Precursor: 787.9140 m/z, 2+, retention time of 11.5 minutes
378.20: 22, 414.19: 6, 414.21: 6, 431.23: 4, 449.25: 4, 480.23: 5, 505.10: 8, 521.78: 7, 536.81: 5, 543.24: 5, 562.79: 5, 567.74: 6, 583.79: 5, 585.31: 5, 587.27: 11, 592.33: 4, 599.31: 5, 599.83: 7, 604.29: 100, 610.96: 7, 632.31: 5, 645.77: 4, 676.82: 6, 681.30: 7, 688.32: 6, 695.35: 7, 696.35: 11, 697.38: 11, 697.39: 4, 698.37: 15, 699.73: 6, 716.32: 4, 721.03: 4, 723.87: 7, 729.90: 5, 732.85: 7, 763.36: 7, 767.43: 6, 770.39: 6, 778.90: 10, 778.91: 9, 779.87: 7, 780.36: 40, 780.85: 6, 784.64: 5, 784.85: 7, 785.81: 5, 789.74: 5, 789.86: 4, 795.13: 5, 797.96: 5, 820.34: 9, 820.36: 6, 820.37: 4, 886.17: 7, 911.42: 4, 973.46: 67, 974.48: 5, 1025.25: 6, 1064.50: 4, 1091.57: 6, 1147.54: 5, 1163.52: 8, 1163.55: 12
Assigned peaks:
y3	378.20
y4-H2O	431.23
y4	449.25
b12²⁺	599.31
y13²⁺	695.35
b14²⁺	697.38
y14²⁺	723.87
parent-H2O²⁺	778.90
Ranking:
#1 KGHYAERVGAGAPVY	good
Error: +8.5 ppm; Intensity explained: 12%; Bonds covered: 5 of 14; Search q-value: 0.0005; Species: Mus musculus; Neutral mass: 1573.813 Da

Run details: Organism of origin: Mus musculus. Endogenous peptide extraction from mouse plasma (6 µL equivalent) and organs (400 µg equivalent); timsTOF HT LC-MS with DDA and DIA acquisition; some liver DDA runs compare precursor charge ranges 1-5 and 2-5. Experimental condition: material: liver; extract: endogenous peptide extract. These are peptides measured without any protease digest. MS used: timsTOF HT.